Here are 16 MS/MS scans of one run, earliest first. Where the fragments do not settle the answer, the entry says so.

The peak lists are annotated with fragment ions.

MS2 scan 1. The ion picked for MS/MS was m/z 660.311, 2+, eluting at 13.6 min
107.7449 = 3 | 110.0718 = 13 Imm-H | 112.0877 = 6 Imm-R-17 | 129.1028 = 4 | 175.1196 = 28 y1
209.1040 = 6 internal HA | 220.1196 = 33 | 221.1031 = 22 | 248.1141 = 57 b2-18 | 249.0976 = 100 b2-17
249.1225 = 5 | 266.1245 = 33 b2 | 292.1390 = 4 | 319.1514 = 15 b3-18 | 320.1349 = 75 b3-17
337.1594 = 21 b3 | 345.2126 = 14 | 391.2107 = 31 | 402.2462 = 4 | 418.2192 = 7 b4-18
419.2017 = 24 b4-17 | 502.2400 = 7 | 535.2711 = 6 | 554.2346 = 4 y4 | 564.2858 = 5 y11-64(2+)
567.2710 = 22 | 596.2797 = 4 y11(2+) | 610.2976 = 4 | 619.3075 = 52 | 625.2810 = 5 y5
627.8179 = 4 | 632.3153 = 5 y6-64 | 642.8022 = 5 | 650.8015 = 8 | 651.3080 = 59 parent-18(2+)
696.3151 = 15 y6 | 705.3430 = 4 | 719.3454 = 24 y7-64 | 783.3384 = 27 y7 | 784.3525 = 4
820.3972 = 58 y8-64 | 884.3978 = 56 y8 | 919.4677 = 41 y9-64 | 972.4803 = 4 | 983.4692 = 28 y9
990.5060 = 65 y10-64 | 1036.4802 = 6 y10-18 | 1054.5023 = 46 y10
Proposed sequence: QHAVTSAAM(ox)MTR [tentative]; alternatively QHAVTSAAMM(ox)TR [tentative]

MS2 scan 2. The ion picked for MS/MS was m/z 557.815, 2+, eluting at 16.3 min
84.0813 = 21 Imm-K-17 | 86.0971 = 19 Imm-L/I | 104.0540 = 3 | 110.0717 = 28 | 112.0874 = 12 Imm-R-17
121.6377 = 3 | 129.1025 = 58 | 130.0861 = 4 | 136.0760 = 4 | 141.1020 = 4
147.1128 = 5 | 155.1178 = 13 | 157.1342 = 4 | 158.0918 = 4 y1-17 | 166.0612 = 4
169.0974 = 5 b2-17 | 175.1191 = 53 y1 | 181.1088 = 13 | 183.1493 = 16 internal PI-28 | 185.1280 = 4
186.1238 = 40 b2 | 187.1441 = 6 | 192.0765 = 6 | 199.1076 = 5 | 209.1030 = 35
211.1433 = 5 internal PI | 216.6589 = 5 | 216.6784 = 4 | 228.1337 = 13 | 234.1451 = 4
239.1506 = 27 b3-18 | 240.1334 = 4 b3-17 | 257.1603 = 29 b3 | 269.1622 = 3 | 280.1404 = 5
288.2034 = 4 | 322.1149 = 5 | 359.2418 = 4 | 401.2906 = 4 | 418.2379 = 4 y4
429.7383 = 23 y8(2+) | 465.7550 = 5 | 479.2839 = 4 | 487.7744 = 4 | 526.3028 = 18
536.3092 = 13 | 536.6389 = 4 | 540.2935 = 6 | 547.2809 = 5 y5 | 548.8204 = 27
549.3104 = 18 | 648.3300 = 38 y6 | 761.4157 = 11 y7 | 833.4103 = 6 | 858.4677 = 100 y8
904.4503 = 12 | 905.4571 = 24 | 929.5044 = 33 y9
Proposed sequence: GKAPITEVSGR [firm]

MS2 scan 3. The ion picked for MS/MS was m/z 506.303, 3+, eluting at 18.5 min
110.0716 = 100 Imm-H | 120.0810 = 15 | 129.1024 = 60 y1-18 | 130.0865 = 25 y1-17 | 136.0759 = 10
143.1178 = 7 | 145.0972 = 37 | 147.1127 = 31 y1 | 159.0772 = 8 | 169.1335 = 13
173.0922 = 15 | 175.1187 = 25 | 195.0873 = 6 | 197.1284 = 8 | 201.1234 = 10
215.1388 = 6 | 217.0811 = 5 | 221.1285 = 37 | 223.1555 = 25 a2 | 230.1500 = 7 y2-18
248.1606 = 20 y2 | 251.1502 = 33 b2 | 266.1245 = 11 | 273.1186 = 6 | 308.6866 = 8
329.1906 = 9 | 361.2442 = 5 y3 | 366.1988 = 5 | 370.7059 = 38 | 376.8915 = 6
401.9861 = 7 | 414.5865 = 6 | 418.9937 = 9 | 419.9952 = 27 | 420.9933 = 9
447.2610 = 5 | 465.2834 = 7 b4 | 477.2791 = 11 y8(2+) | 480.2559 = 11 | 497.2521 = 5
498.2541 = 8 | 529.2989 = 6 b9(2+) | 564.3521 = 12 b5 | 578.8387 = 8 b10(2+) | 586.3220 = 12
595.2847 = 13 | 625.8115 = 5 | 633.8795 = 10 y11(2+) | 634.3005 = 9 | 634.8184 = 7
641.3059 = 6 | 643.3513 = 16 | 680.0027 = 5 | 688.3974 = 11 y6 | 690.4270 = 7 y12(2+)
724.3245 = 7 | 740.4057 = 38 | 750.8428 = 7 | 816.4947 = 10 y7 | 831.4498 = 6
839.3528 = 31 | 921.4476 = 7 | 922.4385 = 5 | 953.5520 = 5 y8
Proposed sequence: HLTLVHKNNVLTK [firm]

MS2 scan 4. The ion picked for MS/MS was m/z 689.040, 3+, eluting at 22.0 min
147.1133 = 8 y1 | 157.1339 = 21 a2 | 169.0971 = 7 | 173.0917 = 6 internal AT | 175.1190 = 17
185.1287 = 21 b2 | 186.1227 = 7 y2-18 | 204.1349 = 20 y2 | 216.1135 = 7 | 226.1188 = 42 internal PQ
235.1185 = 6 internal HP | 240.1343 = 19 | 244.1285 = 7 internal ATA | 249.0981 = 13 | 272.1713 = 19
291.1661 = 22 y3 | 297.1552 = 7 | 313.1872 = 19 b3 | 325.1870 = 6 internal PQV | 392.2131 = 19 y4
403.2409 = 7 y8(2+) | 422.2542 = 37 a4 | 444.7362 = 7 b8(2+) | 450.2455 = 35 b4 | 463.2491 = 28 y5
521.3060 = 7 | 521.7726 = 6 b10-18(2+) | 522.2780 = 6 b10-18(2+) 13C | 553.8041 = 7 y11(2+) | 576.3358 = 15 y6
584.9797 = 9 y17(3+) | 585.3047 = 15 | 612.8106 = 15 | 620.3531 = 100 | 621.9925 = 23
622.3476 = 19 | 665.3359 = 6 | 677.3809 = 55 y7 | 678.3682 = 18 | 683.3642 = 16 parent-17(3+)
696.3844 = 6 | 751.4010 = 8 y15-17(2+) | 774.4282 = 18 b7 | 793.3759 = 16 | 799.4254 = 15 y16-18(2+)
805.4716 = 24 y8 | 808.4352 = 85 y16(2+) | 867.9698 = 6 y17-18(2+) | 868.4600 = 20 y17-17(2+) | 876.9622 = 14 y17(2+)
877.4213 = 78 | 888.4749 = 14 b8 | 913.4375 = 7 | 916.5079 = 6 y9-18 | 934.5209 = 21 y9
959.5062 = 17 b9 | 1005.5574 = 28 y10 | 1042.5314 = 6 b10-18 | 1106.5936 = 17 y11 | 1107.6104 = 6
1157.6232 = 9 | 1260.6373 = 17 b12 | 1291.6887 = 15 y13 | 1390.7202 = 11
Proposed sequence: LAQHPQVNATAEKTLATSGK [firm]

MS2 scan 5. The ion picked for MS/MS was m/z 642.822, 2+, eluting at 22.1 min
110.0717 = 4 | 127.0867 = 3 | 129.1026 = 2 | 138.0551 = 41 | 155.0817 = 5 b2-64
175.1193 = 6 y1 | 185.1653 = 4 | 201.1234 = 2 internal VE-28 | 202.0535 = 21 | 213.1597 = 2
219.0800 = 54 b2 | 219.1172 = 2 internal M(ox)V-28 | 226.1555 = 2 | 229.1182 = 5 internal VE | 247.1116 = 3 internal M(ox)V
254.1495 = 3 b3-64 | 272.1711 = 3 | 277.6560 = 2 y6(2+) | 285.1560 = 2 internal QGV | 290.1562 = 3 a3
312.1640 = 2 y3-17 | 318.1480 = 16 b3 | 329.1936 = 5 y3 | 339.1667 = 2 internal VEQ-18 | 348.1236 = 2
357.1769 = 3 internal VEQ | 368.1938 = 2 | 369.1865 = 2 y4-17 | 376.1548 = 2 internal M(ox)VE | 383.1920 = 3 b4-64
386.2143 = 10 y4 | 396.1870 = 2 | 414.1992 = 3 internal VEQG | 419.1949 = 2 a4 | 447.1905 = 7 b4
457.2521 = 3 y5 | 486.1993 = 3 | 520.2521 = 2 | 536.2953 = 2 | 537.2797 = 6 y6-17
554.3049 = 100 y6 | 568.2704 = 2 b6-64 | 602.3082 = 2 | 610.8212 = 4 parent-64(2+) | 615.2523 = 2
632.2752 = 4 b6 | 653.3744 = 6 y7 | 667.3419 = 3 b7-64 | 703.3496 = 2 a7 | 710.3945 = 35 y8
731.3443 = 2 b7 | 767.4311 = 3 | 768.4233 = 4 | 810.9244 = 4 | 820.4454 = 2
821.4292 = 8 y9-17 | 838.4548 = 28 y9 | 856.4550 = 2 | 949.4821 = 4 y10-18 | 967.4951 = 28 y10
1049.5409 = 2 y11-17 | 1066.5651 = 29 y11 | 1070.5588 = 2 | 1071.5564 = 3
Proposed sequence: AM(ox)VEQGVPAGPGR [firm]

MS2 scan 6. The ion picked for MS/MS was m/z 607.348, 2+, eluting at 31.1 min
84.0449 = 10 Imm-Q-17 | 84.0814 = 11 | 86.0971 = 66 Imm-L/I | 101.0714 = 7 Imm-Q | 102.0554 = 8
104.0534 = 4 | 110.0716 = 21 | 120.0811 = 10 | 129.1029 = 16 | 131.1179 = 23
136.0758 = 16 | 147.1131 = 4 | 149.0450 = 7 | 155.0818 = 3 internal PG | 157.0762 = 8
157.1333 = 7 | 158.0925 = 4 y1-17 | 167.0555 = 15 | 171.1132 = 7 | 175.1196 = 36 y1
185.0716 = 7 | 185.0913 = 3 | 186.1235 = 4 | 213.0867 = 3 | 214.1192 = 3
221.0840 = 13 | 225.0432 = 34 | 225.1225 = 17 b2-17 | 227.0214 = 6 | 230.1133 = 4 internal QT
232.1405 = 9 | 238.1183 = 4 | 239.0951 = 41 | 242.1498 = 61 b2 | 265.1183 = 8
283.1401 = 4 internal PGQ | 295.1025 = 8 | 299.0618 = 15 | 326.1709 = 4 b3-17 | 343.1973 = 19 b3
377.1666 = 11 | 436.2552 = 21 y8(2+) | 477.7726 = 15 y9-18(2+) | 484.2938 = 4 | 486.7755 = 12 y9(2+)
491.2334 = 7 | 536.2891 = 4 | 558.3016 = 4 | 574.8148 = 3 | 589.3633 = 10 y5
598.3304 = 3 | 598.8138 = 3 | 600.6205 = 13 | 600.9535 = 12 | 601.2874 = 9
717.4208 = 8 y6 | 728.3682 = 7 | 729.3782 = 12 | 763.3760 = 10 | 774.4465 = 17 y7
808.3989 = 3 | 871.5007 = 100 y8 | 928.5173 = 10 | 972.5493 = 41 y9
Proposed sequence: LQTPGQTTVLR [firm]

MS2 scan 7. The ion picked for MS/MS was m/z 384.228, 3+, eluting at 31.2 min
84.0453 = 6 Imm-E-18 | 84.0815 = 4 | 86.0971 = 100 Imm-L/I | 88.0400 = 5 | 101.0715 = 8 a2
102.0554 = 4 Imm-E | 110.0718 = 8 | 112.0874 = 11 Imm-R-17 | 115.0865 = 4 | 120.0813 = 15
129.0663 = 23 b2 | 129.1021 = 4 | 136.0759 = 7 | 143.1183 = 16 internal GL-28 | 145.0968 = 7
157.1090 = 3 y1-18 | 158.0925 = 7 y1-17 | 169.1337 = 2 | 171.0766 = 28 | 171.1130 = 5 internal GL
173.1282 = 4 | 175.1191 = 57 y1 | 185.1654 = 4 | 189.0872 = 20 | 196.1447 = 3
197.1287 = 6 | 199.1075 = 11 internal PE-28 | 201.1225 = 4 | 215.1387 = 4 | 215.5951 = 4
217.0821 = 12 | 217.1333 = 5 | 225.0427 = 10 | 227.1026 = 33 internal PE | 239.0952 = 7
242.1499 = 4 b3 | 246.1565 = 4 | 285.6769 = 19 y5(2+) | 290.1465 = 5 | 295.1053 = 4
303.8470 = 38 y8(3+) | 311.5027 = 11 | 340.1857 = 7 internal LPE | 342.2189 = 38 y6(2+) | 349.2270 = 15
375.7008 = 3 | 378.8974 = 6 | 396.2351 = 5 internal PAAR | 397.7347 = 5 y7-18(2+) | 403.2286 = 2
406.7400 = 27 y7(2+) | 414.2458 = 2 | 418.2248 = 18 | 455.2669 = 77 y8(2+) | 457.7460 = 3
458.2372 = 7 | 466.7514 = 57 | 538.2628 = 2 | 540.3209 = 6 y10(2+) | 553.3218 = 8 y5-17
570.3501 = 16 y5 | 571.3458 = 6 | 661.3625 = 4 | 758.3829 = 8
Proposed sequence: AGLPELPAARR [firm]

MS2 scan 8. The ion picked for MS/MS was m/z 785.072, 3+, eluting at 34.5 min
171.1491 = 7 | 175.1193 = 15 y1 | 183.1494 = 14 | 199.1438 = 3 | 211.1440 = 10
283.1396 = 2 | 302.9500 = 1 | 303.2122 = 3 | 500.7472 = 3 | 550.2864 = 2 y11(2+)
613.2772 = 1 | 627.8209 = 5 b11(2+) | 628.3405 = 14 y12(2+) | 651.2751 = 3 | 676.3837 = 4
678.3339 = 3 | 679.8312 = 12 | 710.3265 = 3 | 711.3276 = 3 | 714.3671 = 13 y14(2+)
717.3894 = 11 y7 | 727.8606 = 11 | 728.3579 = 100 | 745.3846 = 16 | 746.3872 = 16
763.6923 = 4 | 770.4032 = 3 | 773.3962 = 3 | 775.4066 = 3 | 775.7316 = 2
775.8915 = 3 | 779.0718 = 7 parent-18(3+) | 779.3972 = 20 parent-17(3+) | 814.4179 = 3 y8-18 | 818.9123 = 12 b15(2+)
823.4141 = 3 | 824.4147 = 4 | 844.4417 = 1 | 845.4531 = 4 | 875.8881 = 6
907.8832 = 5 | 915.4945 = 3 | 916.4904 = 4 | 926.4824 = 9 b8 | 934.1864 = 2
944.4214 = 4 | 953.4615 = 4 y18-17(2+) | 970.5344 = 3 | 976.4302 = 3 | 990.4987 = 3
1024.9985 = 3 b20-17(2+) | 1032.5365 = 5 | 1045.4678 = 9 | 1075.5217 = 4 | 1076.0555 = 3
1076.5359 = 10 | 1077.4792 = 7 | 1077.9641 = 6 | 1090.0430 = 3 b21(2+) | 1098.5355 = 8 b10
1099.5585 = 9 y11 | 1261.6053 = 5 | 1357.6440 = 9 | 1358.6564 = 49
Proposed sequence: FGLISHRDGDRPGLDSSPASLR [tentative]
Likely also present: LPPGQC(cam)AVPISTGDR, 2+, precursor 784.40. Ions: 211.1440 is b2 | 745.3846 is y7 | 823.4141 is b8 | 915.4945 is y9 | 1075.5217 is y10 | 1357.6440 is y13

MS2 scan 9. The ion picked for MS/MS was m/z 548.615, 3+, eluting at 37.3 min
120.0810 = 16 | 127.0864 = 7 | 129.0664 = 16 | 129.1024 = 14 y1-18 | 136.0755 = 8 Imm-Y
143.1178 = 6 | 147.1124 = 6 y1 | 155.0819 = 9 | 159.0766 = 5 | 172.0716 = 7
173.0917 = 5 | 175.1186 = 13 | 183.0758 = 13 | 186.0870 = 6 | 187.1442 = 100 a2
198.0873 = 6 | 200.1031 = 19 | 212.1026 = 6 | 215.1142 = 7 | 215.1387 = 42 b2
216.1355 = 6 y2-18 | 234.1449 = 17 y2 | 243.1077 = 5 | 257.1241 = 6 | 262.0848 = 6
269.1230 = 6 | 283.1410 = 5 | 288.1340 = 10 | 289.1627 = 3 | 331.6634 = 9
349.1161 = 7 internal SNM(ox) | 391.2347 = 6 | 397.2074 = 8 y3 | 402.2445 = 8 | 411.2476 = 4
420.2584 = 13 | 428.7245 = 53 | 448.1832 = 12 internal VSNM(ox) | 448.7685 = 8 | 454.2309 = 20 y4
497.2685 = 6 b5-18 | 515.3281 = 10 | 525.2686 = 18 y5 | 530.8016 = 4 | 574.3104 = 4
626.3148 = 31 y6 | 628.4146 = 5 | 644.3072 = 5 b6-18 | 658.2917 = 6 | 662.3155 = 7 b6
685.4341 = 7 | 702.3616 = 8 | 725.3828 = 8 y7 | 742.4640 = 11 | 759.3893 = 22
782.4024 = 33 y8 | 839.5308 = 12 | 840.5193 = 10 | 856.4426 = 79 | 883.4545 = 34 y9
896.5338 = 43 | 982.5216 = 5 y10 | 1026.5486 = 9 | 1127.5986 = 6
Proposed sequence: TLVSNM(ox)VTGVTAGYSK [firm]
Likely also present: GAGGGAFTGLPGGAYHVR, 3+, precursor 548.95. Ions: 129.0664 is b2 | 175.1186 is y1 | 186.0870 is b3 | 243.1077 is b4 | 411.2476 is y3 | 574.3104 is y4 | 759.3893 is y7 | 856.4426 is y8 | 1026.5486 is y10 | 1127.5986 is y11

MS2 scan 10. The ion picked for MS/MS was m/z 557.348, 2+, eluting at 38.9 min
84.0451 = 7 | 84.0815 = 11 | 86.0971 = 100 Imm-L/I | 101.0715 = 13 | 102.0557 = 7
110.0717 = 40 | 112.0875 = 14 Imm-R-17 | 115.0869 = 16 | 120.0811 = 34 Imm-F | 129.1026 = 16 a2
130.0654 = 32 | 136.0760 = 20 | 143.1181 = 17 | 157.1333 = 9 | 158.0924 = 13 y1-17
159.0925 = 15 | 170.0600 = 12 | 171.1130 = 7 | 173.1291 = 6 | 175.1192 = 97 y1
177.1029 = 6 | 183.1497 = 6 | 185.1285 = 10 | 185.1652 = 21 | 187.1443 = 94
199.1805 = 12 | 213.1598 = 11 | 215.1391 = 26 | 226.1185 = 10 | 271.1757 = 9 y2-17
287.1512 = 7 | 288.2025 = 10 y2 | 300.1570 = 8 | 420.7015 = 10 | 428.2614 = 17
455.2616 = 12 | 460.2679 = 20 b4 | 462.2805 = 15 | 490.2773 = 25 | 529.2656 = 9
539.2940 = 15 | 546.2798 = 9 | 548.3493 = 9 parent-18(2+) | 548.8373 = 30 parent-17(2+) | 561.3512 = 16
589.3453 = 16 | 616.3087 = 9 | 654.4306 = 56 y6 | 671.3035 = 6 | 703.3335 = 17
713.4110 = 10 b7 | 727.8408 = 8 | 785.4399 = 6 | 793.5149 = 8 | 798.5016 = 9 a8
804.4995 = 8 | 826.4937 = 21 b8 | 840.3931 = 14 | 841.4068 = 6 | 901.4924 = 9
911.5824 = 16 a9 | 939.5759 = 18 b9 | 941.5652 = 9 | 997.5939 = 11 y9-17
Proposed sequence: VGFRPVGILR [good]

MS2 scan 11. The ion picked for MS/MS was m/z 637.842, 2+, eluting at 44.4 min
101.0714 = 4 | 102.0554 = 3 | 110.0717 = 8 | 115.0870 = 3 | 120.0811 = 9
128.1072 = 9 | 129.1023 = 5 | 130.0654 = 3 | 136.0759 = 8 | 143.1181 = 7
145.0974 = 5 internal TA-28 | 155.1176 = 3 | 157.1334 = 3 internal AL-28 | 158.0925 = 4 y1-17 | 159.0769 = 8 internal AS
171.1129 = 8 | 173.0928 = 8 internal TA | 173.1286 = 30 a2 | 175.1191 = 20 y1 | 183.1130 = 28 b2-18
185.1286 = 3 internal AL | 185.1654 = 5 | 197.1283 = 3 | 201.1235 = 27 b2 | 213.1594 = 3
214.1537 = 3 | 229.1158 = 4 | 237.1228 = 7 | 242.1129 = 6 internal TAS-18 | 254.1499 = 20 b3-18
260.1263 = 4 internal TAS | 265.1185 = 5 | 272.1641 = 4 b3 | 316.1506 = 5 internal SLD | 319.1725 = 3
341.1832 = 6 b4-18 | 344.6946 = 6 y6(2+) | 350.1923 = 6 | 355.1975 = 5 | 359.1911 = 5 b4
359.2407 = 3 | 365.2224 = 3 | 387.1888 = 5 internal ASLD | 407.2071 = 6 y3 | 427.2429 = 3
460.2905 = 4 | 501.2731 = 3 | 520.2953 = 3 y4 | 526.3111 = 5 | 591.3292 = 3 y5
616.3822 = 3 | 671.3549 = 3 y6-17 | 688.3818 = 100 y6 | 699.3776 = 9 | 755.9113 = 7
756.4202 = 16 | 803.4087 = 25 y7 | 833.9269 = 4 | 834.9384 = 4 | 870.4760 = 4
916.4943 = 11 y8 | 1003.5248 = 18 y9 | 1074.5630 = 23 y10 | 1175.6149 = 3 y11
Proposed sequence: VTASLDPALTMR [firm]

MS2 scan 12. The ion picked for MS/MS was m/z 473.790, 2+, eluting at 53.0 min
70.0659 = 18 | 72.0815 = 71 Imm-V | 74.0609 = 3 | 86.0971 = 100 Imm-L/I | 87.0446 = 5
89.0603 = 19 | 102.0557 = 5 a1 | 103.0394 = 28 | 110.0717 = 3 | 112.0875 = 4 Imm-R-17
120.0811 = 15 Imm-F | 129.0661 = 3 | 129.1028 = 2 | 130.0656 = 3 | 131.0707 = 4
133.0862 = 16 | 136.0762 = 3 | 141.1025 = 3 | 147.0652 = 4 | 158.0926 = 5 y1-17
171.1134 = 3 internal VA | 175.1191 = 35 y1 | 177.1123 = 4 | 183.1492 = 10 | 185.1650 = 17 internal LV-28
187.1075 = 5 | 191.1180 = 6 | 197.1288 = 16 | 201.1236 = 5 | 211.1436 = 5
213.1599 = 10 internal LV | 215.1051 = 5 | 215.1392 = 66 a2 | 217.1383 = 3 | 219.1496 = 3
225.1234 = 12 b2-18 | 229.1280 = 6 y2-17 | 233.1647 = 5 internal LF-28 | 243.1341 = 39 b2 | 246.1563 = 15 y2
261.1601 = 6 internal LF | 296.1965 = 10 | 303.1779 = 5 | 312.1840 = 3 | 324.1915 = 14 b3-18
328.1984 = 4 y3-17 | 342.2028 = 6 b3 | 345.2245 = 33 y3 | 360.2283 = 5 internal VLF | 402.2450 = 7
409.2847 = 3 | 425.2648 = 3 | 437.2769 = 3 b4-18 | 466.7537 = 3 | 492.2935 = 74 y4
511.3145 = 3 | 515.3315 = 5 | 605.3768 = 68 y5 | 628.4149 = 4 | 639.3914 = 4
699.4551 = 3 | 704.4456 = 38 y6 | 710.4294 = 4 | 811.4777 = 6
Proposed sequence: ELVLFVAR [firm]

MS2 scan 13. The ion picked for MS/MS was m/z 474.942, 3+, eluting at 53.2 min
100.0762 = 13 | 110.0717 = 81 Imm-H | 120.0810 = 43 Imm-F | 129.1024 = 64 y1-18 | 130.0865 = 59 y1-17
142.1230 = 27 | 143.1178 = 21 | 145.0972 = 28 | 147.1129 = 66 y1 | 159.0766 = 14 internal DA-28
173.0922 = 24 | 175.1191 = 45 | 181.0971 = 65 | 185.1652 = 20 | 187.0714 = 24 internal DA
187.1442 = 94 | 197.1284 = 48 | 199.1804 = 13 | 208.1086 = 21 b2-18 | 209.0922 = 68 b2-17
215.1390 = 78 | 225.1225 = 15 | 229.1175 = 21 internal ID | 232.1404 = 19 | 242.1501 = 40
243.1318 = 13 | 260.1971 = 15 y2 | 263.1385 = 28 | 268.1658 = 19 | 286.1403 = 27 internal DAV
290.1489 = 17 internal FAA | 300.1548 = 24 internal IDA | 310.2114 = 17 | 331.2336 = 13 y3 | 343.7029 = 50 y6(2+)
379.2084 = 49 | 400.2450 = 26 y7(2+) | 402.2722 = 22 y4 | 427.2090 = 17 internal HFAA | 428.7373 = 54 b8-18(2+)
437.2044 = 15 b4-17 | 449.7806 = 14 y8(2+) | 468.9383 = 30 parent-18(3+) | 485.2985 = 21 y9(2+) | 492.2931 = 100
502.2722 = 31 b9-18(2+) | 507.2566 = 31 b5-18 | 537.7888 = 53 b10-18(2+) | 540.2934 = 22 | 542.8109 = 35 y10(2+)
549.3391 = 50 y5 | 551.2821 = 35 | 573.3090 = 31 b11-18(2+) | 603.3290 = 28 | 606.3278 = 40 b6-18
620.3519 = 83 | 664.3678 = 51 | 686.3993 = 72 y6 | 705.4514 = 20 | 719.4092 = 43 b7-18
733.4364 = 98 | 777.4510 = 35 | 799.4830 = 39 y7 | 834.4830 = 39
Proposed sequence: QPIDAVIHFAALK [firm]
Likely also present: LTLQIFGR, 2+, precursor 474.29. Ions: 175.1191 is y1 | 215.1390 is b2 | 232.1404 is y2 | 379.2084 is y3 | 492.2931 is y4 | 620.3519 is y5 | 733.4364 is y6 | 834.4830 is y7

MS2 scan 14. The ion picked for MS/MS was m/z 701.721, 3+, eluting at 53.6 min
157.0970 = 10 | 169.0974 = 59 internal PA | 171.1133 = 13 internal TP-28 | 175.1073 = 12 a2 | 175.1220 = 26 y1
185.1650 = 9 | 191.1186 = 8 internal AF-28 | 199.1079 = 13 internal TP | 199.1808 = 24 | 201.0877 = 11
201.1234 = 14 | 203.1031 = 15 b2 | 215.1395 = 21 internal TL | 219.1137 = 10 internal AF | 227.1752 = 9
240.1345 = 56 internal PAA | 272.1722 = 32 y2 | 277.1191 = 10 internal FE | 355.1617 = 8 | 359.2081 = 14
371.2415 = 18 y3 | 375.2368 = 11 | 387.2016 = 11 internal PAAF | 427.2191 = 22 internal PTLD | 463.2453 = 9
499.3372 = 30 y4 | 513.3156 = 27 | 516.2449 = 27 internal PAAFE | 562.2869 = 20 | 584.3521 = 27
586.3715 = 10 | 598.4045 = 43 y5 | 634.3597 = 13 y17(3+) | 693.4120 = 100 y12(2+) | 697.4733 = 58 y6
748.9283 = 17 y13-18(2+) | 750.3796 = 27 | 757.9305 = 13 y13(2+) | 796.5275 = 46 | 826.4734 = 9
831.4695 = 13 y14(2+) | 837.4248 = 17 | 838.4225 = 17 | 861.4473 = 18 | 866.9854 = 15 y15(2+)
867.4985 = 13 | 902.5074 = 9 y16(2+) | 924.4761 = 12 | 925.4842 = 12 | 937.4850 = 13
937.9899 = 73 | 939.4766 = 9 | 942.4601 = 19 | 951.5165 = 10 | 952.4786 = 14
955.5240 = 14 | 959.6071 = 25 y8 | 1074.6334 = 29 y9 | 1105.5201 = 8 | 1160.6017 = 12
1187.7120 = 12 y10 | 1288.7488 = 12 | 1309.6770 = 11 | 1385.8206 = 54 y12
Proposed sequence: TTPAAFEPTLDYVVVKVPR [firm]

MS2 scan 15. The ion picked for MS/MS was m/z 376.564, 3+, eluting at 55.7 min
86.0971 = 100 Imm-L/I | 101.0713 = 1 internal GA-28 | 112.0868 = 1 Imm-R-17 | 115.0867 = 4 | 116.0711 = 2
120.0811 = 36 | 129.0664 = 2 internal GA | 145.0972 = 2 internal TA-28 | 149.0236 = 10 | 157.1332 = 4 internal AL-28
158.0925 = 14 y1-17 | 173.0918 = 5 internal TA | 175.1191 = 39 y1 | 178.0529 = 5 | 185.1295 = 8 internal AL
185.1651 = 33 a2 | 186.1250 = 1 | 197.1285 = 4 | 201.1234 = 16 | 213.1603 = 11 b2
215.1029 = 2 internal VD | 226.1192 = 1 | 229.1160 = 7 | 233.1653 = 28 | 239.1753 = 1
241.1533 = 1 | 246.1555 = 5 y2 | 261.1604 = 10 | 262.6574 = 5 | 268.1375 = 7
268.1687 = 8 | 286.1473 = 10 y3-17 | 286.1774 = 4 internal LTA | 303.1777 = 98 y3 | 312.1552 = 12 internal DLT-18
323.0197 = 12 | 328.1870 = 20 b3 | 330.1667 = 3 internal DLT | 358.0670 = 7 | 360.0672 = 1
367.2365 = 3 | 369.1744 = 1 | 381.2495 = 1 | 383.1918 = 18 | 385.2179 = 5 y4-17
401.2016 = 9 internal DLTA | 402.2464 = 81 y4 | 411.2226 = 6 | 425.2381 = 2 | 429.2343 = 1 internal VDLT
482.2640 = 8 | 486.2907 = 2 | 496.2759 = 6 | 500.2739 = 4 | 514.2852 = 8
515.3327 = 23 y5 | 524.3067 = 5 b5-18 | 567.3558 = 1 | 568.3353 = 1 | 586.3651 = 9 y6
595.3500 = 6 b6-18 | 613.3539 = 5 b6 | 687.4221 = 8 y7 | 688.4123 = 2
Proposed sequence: LVDLTALVGAR [firm]

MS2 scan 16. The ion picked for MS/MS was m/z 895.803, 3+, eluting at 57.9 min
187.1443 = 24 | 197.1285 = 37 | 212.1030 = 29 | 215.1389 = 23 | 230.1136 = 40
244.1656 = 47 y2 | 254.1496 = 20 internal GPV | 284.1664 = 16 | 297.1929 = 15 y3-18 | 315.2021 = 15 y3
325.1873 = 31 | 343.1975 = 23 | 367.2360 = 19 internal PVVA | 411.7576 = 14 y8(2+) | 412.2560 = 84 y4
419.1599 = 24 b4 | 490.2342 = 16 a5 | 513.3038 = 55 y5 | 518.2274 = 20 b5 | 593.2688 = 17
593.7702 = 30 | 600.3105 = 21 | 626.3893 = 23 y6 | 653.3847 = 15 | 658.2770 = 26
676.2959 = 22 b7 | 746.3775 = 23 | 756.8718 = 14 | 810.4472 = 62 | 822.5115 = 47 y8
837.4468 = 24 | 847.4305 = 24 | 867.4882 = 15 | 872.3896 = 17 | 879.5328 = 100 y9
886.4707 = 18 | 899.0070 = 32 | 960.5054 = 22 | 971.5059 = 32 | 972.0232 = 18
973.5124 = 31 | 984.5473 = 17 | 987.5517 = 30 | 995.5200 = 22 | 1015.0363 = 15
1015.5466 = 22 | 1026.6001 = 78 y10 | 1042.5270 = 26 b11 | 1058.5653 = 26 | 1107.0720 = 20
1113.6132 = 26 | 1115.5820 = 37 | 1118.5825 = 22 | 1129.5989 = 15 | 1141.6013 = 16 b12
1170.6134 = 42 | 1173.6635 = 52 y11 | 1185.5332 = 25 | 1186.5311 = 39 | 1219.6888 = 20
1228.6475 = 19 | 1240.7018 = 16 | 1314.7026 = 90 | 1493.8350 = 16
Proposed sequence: VGM(ox)DVGTPVVAVGENAFFGPVITPAPK [firm]

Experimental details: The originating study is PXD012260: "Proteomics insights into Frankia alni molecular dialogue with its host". Material from Frankia alni ACN14a was analysed. Experimental condition: strain: ACN14a. Digestion enzyme: trypsin. Measured on Q Exactive.